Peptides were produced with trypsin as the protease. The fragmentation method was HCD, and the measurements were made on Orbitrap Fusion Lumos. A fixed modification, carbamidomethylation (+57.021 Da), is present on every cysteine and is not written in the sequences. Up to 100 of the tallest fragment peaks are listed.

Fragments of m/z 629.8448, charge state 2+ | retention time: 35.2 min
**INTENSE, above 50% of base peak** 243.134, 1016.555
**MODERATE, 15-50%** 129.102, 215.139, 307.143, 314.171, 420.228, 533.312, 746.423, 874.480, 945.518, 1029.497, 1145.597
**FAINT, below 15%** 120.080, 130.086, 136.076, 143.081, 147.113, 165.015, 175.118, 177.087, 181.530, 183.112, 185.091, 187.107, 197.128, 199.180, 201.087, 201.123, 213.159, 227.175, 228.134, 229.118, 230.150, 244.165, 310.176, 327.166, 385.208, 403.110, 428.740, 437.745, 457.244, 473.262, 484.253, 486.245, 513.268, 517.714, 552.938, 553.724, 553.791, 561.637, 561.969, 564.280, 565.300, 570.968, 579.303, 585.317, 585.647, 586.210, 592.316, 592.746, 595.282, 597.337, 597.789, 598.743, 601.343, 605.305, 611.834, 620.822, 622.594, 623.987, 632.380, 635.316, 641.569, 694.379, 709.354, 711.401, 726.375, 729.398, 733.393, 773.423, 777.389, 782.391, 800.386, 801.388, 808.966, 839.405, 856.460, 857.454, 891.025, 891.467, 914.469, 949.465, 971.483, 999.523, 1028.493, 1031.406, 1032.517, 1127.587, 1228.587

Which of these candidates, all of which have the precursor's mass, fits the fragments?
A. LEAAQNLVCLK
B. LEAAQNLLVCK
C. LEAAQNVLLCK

LEAAQNVLLCK, candidate C. Count of matched b and y ions: 14 for A, 14 for B and 17 for C.

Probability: 99%
Annotated peaks:
1016.555 y9
243.134 b2
215.139 a2
945.518 y8
874.480 y7
129.102 y1-H2O
746.423 y6
307.143 y2
420.228 y3
533.312 y4
1145.597 y10
314.171 b3
857.454 y7-NH3
147.113 y1
632.380 y5
999.523 y9-NH3
437.745 y7++
199.180 internal LL-CO
385.208 b4
130.086 y1-NH3
709.354 b7-NH3
726.375 b7
1127.587 y10-H2O
143.081 internal AA
227.175 internal LL
201.087 internal EA
513.268 b5
729.398 y6-NH3
473.262 y8++
213.159 internal VL